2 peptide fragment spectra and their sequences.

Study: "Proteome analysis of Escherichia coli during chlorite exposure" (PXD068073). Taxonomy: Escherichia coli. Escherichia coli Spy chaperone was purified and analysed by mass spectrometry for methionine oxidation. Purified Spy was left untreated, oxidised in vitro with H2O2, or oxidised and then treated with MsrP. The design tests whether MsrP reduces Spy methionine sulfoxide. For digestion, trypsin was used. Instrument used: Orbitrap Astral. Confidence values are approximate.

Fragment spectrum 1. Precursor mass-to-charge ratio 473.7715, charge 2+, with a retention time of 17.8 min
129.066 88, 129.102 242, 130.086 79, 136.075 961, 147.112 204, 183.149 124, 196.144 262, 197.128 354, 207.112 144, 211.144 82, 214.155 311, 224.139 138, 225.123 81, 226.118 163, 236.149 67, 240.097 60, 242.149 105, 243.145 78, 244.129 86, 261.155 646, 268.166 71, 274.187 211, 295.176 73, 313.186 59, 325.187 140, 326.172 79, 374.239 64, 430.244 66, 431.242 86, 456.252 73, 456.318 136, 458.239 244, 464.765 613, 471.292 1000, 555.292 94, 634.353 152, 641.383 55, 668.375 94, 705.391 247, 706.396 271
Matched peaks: 147.112: y1, 261.155: y2, 374.239: y3, 471.292: y4, 236.149: y4^2+, 634.353: y5, 705.391: y6, 242.149: b2, 313.186: b3, 129.102: y1-H2O, 130.086: y1-NH3, 243.145: y2-H2O, 244.129: y2-NH3, 224.139: b2-H2O, 225.123: b2-NH3, 295.176: b3-H2O, 458.239: b4-H2O, 555.292: b5-H2O, 668.375: b6-H2O, 214.155: a2, 464.765: p-H2O^2+, 183.149: int(PI-CO), 211.144: int(PI), 325.187: int(PIN), 136.075: imm(Y)
Best match: QLAYPINK (almost certain)

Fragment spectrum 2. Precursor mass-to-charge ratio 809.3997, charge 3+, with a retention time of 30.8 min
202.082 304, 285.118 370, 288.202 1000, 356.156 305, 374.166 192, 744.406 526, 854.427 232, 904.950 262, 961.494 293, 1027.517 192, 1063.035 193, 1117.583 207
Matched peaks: 288.202: y2, 744.406: y6, 1117.583: y9, 854.427: y14^2+, 904.950: y15^2+, 961.494: y16^2+, 202.082: b2, 374.166: b4, 285.118: b3-H2O, 356.156: b4-H2O
Best match: NSTAMLTTFNEVNMKPIMDLR (highly likely)